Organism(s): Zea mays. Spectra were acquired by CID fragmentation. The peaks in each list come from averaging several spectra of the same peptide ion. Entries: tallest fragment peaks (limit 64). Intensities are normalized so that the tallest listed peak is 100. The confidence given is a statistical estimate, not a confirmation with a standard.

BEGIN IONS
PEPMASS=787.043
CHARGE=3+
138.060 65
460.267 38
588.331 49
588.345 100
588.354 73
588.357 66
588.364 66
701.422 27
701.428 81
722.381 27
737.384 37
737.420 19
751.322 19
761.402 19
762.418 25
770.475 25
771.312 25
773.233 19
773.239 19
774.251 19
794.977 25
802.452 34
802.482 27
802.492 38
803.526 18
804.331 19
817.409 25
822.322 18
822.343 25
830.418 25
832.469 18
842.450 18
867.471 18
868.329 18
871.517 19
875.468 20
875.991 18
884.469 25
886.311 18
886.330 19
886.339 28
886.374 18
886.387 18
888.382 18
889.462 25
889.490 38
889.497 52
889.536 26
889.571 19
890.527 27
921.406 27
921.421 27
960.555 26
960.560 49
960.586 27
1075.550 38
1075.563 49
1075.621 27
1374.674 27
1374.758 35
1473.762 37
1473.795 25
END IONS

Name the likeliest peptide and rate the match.
#1 AM(+15.99)M(+15.99)DEYLVGEIDASTIPSRTK (very strong)

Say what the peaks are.
588.345 y_5
701.428 y_6
737.384 y_14^2
773.239 b_6
774.251 b_6 M+1
802.482 y_7
822.322 b_7-64
868.329 b_7-18
871.517 y_8-18
875.468 y_16^2
886.330 b_7
889.497 y_8
921.406 b_8-64
960.555 y_9
1075.563 y_10
1374.758 y_13
1473.795 y_14

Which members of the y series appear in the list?
y5, y6, y7, y8, y9, y10, y13, y14 and y16.

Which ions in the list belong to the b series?
b6 and b7.

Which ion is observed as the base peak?
m/z 588.345 is y_5: the last 5 residues (PSRTK), charge 1+.